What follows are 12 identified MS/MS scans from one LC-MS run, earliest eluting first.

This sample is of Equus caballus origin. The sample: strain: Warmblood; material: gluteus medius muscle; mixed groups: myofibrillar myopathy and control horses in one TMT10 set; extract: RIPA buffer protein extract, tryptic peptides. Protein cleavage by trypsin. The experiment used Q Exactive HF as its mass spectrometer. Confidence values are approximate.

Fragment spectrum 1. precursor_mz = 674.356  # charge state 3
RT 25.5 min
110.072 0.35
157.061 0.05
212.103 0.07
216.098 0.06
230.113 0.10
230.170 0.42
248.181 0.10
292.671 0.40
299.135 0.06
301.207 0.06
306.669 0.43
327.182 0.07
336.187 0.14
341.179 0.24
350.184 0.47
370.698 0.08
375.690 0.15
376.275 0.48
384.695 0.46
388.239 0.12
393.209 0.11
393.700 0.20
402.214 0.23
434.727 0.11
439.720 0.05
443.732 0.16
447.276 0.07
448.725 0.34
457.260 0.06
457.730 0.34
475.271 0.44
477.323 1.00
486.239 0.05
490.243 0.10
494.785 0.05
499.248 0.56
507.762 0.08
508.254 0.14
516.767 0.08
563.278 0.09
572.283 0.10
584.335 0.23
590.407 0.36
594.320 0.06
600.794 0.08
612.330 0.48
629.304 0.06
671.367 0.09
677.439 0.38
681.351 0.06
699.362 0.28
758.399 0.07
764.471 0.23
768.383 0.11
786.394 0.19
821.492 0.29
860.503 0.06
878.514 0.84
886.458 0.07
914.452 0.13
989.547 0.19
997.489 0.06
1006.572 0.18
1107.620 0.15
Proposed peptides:
  [+229.1629]-ASSHSSQTQGGSSITK[+229.1629] (confidence 0.99)
From protein: Prelamin-A/C (LMNA, A0A9L0RWC4) | Species: Equus caballus | Observed mass: 2020.046 Da
Fragment assignments:
* 477.323 = y(2)
* 878.514 = y(7)
* 499.248 = b(8)-H2O(2+)
* 612.330 = b(4)
* 376.275 = y(1)
* 350.184 = b(5)(2+)
* 384.695 = b(6)-H2O(2+)
* 475.271 = b(3)
* 306.669 = b(4)(2+)
* 230.170 = tag ion
* 677.439 = y(4)
* 590.407 = y(3)
* 110.072 = imm. H
* 448.725 = b(7)-H2O(2+)
* 457.730 = b(7)(2+)
* 821.492 = y(6)
* 699.362 = b(5)
* 341.179 = b(5)-H2O(2+)
* 764.471 = y(5)
* 584.335 = a(4)
* 393.700 = b(6)(2+)
* 786.394 = b(6)
* 989.547 = y(8)-NH3
* 1006.572 = y(8)
* 1107.620 = y(9)
* 508.254 = b(8)(2+)
* 914.452 = b(7)
* 388.239 = b(2)
* 768.383 = b(6)-H2O
* 230.113 = internal-QT
* 572.283 = b(9)(2+)
* 563.278 = b(9)-H2O(2+)
* 671.367 = a(5)
* 600.794 = b(10)(2+)
* 758.399 = a(6)
* 212.103 = internal-QT-H2O
* 886.458 = a(7)
* 447.276 = a(3)
* 457.260 = b(3)-H2O
* 997.489 = b(8)-H2O
* 860.503 = y(7)-H2O
* 301.207 = b(1)
* 216.098 = internal-SQ
* 681.351 = b(5)-H2O
* 594.320 = b(4)-H2O
* 629.304 = b(11)(2+)
* 494.785 = y(8)-H2O(2+)

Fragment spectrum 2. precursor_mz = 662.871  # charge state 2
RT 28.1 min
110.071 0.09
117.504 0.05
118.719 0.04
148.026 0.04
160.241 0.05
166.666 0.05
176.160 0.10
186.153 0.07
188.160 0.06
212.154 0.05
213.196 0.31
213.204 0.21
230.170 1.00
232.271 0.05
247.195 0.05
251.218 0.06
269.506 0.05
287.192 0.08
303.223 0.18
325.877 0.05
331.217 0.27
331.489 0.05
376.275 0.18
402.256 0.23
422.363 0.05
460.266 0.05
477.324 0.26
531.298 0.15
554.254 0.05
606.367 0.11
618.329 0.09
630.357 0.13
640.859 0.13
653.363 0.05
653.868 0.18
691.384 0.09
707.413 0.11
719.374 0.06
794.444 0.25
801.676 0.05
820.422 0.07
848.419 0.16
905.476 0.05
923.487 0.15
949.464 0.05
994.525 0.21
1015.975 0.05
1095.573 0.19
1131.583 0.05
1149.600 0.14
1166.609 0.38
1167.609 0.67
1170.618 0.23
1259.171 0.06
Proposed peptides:
  [+229.1629]-TAESTETK[+229.1629] (confidence 0.99)
From protein: Titin (TTN, A0A5F5PKC5) | Species: Equus caballus | Observed mass: 1323.727 Da
Fragment assignments:
* 230.170 = tag ion
* 331.217 = b(1)
* 477.324 = y(2)
* 794.444 = y(5)
* 402.256 = b(2)
* 994.525 = y(7)
* 653.868 = precursor-H2O(2+)
* 303.223 = a(1)
* 376.275 = y(1)
* 848.419 = b(6)
* 531.298 = b(3)
* 923.487 = y(6)
* 707.413 = y(4)
* 606.367 = y(3)
* 691.384 = a(5)
* 618.329 = b(4)
* 820.422 = a(6)
* 719.374 = b(5)
* 949.464 = b(7)
* 905.476 = y(6)-H2O

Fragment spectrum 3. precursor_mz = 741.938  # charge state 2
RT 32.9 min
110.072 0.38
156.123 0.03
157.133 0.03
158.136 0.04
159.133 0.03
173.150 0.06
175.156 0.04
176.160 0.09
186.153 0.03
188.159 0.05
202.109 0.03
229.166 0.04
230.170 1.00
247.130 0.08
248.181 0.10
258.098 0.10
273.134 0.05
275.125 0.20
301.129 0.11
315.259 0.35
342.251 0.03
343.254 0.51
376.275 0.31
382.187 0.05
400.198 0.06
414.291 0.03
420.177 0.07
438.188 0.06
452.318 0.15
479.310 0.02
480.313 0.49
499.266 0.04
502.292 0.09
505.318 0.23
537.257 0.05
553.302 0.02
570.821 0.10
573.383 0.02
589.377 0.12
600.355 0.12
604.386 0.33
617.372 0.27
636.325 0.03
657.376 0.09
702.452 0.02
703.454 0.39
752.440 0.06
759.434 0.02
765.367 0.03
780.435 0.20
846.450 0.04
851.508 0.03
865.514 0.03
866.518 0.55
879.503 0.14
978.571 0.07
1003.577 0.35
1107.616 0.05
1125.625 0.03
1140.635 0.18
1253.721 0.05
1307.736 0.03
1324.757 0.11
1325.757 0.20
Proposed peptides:
  [+229.1629]-IHHYVVEK[+229.1629] (confidence 0.99)
From protein: Titin (TTN, A0A5F5PKC5) | Species: Equus caballus | Observed mass: 1481.861 Da
Fragment assignments:
* 230.170 = tag ion
* 866.518 = y(5)
* 343.254 = b(1)
* 480.313 = b(2)
* 703.454 = y(4)
* 110.072 = imm. H
* 315.259 = a(1)
* 1003.577 = y(6)
* 604.386 = y(3)
* 376.275 = y(1)
* 617.372 = b(3)
* 505.318 = y(2)
* 780.435 = b(4)
* 275.125 = internal-HH
* 1140.635 = y(7)
* 452.318 = a(2)
* 879.503 = b(5)
* 589.377 = a(3)
* 301.129 = internal-HY
* 570.821 = y(7)(2+)
* 502.292 = y(6)(2+)
* 247.130 = internal-HH-CO
* 978.571 = b(6)
* 438.188 = internal-HHY
* 400.198 = internal-HYV
* 752.440 = a(4)
* 273.134 = internal-HY-CO
* 537.257 = internal-HHYV
* 1107.616 = b(7)
* 499.266 = internal-HYVV
* 851.508 = a(5)

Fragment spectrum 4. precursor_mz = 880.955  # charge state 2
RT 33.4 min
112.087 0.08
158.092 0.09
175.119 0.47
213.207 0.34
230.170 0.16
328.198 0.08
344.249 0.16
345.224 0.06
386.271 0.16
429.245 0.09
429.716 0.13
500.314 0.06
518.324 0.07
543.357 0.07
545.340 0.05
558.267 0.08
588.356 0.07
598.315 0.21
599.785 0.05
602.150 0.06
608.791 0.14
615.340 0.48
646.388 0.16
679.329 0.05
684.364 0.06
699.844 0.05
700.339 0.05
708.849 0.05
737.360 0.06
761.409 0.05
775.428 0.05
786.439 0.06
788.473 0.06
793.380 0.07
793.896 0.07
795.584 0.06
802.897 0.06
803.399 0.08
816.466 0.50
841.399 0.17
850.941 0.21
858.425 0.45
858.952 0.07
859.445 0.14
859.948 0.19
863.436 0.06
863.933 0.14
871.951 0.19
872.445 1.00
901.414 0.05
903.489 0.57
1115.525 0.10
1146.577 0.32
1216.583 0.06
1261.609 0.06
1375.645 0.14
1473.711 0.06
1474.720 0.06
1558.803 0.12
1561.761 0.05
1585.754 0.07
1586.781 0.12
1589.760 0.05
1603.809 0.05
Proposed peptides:
  [+229.1629]-RNDQDQETVTGLR (confidence 0.99)
From protein: Nebulin (NEB, F6U1P4) | Species: Equus caballus | Observed mass: 1759.895 Da
Fragment assignments:
* 872.445 = precursor-NH3(2+)
* 903.489 = y(8)
* 615.340 = b(3)
* 175.119 = y(1)
* 858.425 = b(5)
* 1146.577 = y(10)
* 598.315 = b(3)-NH3
* 871.951 = precursor-H2O(2+)
* 841.399 = b(5)-NH3
* 646.388 = y(6)
* 386.271 = b(1)
* 230.170 = tag ion
* 1375.645 = y(12)
* 608.791 = b(8)(2+)
* 1115.525 = b(7)
* 429.245 = y(4)-NH3
* 158.092 = y(1)-NH3
* 558.267 = b(7)(2+)
* 112.087 = imm. R-NH3
* 328.198 = y(3)-NH3
* 793.896 = b(12)(2+)
* 737.360 = b(11)(2+)
* 345.224 = y(3)
* 1216.583 = b(8)
* 500.314 = b(2)
* 1474.720 = b(11) isotope
* 1261.609 = y(11)
* 1473.711 = b(11)
* 708.849 = b(10)(2+)
* 599.785 = b(8)-H2O(2+)
* 545.340 = y(5)
* 700.339 = b(10)-NH3(2+)
* 699.844 = b(10)-H2O(2+)
* 775.428 = y(7)

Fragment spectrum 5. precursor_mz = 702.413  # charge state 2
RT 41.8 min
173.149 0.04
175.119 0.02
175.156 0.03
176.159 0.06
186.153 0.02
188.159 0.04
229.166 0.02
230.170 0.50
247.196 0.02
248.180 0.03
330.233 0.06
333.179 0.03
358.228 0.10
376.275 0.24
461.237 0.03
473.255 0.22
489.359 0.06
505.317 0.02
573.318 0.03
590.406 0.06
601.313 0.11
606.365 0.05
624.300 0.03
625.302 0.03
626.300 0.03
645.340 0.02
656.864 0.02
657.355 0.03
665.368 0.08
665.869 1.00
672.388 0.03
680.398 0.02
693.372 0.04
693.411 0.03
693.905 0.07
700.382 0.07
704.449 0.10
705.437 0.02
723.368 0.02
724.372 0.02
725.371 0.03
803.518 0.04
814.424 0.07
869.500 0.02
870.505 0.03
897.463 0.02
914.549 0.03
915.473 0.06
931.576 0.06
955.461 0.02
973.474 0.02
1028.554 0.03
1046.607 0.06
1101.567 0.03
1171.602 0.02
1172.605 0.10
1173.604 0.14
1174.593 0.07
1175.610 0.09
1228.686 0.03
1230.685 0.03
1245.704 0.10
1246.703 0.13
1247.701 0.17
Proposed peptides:
  [+229.1629]-QDQVNTLK[+229.1629] (confidence 0.99)
From protein: Spectrin alpha, erythrocytic 1 (SPTA1, F6ZK25) | Species: Equus caballus | Observed mass: 1402.811 Da
Fragment assignments:
* 230.170 = tag ion
* 376.275 = y(1)
* 473.255 = b(2)
* 601.313 = b(3)
* 704.449 = y(4)
* 358.228 = b(1)
* 693.905 = precursor-NH3(2+)
* 814.424 = b(5)
* 700.382 = b(4)
* 931.576 = y(6)
* 330.233 = a(1)
* 489.359 = y(2)
* 1046.607 = y(7)
* 915.473 = b(6)
* 590.406 = y(3)
* 803.518 = y(5)
* 1028.554 = b(7)
* 672.388 = a(4)
* 693.411 = precursor-H2O(2+)
* 914.549 = y(6)-NH3
* 573.318 = a(3)
* 897.463 = b(6)-H2O

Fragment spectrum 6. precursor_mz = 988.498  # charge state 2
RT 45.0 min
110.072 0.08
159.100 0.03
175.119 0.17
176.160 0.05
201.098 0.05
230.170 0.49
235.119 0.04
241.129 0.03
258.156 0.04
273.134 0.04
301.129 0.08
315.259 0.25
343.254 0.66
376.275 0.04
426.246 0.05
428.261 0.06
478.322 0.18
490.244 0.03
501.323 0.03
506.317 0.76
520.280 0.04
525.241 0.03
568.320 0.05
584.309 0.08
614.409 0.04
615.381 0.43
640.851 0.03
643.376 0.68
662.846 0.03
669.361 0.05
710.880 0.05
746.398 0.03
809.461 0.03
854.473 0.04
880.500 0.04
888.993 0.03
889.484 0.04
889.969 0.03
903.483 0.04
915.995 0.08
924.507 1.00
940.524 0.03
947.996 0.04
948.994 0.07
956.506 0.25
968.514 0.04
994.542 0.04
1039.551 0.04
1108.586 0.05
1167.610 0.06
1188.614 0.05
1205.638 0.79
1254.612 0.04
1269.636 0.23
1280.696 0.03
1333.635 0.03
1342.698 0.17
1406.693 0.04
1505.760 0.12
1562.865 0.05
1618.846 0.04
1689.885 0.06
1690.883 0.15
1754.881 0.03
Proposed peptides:
  [+229.1629]-LYHPNNAQLGM[+15.9949]AVM[+15.9949]R (confidence 0.99)
From protein: [histone H3]-lysine(4) N-trimethyltransferase (SMYD1, A0A3Q2I5T8) | Species: Equus caballus | Observed mass: 1974.981 Da
Fragment assignments:
* 506.317 = b(2)
* 643.376 = b(3)
* 343.254 = b(1)
* 230.170 = tag ion
* 615.381 = a(3)
* 315.259 = a(1)
* 956.506 = precursor-CH4SO(2+)
* 1269.636 = y(12)-CH4SO
* 478.322 = a(2)
* 175.119 = y(1)
* 110.072 = imm. H
* 301.129 = internal-YH
* 584.309 = b(8)(2+)
* 1167.610 = b(8)
* 428.261 = y(4)-CH4SO
* 669.361 = b(10)(2+)
* 1039.551 = b(7)
* 235.119 = internal-HP
* 968.514 = b(6)
* 258.156 = y(2)-CH4SO
* 1406.693 = y(13)-CH4SO
* 273.134 = internal-YH-CO
* 520.280 = b(7)(2+)
* 854.473 = b(5)
* 525.241 = internal-PNNAQ
* 1333.635 = y(12)
* 1280.696 = b(9)
* 640.851 = b(9)(2+)
* 940.524 = a(6)

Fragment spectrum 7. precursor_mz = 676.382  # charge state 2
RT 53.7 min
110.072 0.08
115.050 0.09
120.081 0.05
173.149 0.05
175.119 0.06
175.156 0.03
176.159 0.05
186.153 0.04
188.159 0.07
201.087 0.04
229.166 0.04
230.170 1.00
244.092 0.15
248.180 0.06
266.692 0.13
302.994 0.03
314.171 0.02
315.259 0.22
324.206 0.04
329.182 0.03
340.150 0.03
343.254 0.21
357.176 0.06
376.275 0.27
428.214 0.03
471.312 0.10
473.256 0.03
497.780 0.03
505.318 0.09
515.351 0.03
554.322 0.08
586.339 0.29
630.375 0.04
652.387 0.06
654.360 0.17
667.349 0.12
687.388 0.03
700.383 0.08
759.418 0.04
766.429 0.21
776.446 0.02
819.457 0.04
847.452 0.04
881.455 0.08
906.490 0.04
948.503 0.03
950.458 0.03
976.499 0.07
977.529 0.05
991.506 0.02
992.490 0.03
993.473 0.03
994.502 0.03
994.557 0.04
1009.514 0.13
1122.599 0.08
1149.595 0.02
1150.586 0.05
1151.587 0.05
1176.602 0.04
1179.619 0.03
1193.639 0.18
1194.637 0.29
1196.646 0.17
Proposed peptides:
  [+229.1629]-IQDNFEK[+229.1629] (confidence 0.99)
From protein: Glycogen debranching enzyme (AGL, A8BQB4) | Species: Equus caballus | Observed mass: 1350.749 Da
Fragment assignments:
* 230.170 = tag ion
* 586.339 = b(3)
* 376.275 = y(1)
* 315.259 = a(1)
* 766.429 = y(4)
* 343.254 = b(1)
* 1009.514 = y(6)
* 471.312 = b(2)
* 505.318 = y(2)
* 700.383 = b(4)
* 881.455 = y(5)
* 976.499 = b(6)
* 652.387 = y(3)
* 120.081 = imm. F
* 847.452 = b(5)
* 819.457 = a(5)
* 992.490 = y(6)-NH3
* 948.503 = a(6)
* 991.506 = y(6)-H2O

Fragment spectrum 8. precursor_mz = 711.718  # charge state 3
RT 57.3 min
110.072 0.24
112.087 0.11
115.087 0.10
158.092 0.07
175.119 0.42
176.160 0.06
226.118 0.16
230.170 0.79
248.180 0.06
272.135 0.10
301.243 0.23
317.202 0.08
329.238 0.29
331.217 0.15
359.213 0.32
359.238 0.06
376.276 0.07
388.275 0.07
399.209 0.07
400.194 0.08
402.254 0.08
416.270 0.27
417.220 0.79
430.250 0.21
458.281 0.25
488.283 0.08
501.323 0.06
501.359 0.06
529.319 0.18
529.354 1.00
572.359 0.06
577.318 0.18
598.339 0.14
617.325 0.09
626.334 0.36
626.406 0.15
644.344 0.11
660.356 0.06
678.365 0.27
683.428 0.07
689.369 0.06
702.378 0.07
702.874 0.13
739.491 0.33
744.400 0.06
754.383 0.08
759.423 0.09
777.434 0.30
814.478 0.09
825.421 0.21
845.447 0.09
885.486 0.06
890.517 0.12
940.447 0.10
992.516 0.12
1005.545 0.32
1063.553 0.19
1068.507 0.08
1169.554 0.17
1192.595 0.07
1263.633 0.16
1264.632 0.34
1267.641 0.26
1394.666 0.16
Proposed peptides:
  [+229.1629]-SVLPIPQTQDAHEEALR (confidence 0.99)
From protein: Protein 4.2 (EPB42, F6ZDW1) | Species: Equus caballus | Observed mass: 2132.132 Da
Fragment assignments:
* 529.354 = b(3)
* 230.170 = tag ion
* 175.119 = y(1)
* 739.491 = b(5)
* 416.270 = b(2)
* 110.072 = imm. H
* 825.421 = y(7)
* 1169.554 = y(10)
* 1394.666 = y(12)
* 626.406 = b(4)
* 112.087 = imm. R-NH3
* 940.447 = y(8)
* 617.325 = y(5)
* 754.383 = y(6)
* 1068.507 = y(9)
* 317.202 = b(1)
* 488.283 = y(4)
* 158.092 = y(1)-NH3
* 388.275 = a(2)
* 359.238 = y(3)
* 501.359 = a(3)
Probable co-eluting peptide: [+229.1629]-EAFTVIDQNR (2+, m/z 711.38): y(3) 417.220, b(2) 430.250, b(3) 577.318, b(4) 678.365, y(6) 744.400, b(5) 777.434, y(7) 845.447, b(6) 890.517, y(8) 992.516, b(7) 1005.545, y(9) 1063.553

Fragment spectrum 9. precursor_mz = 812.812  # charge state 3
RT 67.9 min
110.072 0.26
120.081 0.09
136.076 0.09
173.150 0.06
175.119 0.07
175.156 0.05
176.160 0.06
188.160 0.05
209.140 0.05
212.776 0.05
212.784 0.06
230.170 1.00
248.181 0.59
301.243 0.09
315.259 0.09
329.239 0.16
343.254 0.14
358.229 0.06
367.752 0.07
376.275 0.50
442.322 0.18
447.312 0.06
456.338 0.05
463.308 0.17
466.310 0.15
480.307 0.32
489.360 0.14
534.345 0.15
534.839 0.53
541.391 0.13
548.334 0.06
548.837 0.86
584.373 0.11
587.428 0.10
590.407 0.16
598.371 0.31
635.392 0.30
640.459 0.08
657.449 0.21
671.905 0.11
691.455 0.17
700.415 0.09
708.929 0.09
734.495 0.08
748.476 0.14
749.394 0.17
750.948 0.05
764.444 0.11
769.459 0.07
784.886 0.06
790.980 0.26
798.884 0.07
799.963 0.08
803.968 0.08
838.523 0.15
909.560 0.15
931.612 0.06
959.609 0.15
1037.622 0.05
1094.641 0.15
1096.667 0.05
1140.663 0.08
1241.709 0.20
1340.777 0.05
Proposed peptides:
  [+229.1629]-K[+229.1629]FPQHVFGQAFTTLK[+229.1629] (confidence 0.99)
From protein: D-aspartate oxidase (DDO, A0A3Q2HTI1) | Species: Equus caballus | Observed mass: 2435.414 Da
Fragment assignments:
* 230.170 = tag ion
* 548.837 = b(5)(2+)
* 376.275 = y(1)
* 480.307 = b(4)(2+)
* 598.371 = b(6)(2+)
* 110.072 = imm. H
* 1241.709 = y(9)
* 691.455 = y(4)
* 590.407 = y(3)
* 909.560 = y(6)
* 838.523 = y(5)
* 1094.641 = y(8)
* 959.609 = b(4)
* 489.360 = y(2)
* 671.905 = b(7)(2+)
* 764.444 = b(9)(2+)
* 587.428 = b(1)
* 120.081 = imm. F
* 700.415 = b(8)(2+)
* 734.495 = b(2)
* 799.963 = b(10)(2+)
* 367.752 = b(2)(2+)
* 931.612 = a(4)
* 1037.622 = y(7)
* 1096.667 = b(5)
* 1340.777 = y(10)

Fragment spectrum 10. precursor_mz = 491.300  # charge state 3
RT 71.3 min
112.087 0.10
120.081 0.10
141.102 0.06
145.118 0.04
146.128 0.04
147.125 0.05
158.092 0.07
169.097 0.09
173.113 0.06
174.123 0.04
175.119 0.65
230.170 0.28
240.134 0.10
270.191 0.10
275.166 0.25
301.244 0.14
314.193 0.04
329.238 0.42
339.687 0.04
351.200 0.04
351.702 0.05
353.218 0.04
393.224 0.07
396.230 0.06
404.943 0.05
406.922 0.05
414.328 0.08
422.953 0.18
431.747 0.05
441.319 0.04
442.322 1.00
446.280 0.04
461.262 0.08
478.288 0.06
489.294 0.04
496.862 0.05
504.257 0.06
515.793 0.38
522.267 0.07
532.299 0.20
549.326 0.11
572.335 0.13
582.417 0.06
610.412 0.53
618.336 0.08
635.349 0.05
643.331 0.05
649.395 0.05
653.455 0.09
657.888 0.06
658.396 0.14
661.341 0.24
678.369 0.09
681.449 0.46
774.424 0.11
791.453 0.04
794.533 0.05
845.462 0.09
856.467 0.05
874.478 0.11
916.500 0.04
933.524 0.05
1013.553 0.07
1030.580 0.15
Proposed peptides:
  [+229.1629]-VIPAALEAFRR (confidence 0.99)
From protein: Haloacid dehalogenase-like hydrolase domain-containing 5 (HDHD5, A0A5F5PVW1) | Species: Equus caballus | Observed mass: 1470.878 Da
Fragment assignments:
* 442.322 = b(2)
* 175.119 = y(1)
* 610.412 = b(4)
* 681.449 = b(5)
* 329.238 = b(1)
* 515.793 = y(9)(2+)
* 230.170 = tag ion
* 275.166 = y(4)(2+)
* 661.341 = y(5)-NH3
* 532.299 = y(4)-NH3
* 1030.580 = y(9)
* 301.244 = a(1)
* 572.335 = y(10)(2+)
* 549.326 = y(4)
* 774.424 = y(6)-NH3
* 240.134 = internal-PAA
* 112.087 = imm. R-NH3
* 120.081 = imm. F
* 169.097 = internal-PA
* 653.455 = a(5)
* 678.369 = y(5)
* 845.462 = y(7)-NH3
* 414.328 = a(2)
* 461.262 = y(3)-NH3
* 1013.553 = y(9)-NH3
* 158.092 = y(1)-NH3
* 582.417 = a(4)
* 396.230 = y(6)(2+)
* 504.257 = internal-EAFR
* 141.102 = internal-PA-CO
* 478.288 = y(3)
* 431.747 = y(7)(2+)
* 794.533 = b(6)
* 933.524 = y(8)
* 649.395 = b(10)(2+)
* 916.500 = y(8)-NH3
* 353.218 = internal-IPAA
* 339.687 = y(5)(2+)
* 791.453 = y(6)
* 314.193 = y(2)-NH3

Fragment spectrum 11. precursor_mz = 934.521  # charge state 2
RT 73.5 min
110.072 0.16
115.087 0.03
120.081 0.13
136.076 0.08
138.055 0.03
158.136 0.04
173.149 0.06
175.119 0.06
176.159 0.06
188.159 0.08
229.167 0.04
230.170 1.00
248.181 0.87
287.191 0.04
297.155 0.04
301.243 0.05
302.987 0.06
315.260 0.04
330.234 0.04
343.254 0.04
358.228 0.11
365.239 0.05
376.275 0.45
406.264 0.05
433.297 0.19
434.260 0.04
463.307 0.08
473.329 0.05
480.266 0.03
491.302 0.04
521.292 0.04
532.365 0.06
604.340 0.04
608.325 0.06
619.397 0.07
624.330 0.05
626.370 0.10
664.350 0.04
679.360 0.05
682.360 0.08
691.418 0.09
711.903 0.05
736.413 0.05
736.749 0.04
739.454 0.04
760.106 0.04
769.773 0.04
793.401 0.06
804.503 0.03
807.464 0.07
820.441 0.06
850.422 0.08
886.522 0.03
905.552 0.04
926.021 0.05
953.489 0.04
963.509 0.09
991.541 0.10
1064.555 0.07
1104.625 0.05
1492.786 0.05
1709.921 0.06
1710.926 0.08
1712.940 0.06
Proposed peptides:
  [+229.1629]-GFSSANGITISLDK[+229.1629] (confidence 0.99)
From protein: Paraoxonase (PON3, A0A9L0RNJ9) | Species: Equus caballus | Observed mass: 1867.027 Da
Fragment assignments:
* 230.170 = tag ion
* 376.275 = y(1)
* 120.081 = imm. F
* 691.418 = y(4)
* 963.509 = b(8)
* 850.422 = b(7)
* 1064.555 = b(9)
* 608.325 = b(4)
* 793.401 = b(6)
* 1492.786 = b(13)
* 406.264 = a(2)
* 926.021 = precursor-NH3(2+)
* 679.360 = b(5)
* 434.260 = b(2)
* 287.191 = b(1)
* 905.552 = y(6)
* 521.292 = b(3)
* 491.302 = y(2)
* 804.503 = y(5)

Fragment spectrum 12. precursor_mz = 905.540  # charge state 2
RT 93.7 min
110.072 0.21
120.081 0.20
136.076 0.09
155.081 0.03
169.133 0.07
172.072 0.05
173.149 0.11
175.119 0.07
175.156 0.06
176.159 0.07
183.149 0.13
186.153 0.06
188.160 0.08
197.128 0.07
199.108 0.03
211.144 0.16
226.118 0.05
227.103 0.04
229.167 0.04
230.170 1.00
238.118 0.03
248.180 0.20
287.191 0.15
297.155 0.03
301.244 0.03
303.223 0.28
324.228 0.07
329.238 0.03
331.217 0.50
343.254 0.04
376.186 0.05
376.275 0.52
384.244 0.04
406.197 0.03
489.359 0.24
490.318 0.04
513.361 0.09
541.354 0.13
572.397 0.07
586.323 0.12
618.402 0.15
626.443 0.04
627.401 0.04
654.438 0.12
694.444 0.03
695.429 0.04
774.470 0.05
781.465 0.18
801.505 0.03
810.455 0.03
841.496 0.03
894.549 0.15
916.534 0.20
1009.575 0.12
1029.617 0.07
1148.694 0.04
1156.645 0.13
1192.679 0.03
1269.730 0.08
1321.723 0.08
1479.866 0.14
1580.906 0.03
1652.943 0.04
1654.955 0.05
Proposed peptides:
  [+229.1629]-TPILFDIYEIK[+229.1629] (confidence 0.99)
Observed mass: 1809.065 Da
Fragment assignments:
* 230.170 = tag ion
* 376.275 = y(1)
* 331.217 = b(1)
* 303.223 = a(1)
* 489.359 = y(2)
* 916.534 = b(6)
* 120.081 = imm. F
* 781.465 = y(4)
* 211.144 = internal-PI
* 894.549 = y(5)
* 618.402 = y(3)
* 1479.866 = y(10)
* 541.354 = b(3)
* 1156.645 = y(7)
* 183.149 = internal-PI-CO
* 1009.575 = y(6)
* 586.323 = internal-PILFD
* 654.438 = b(4)
* 513.361 = a(3)
* 136.076 = imm. Y
* 1269.730 = y(8)
* 1321.723 = b(9)
* 1029.617 = b(7)
* 324.228 = internal-PIL
* 376.186 = internal-LFD
* 626.443 = a(4)
* 1192.679 = b(8)
* 801.505 = b(5)
* 406.197 = internal-IYE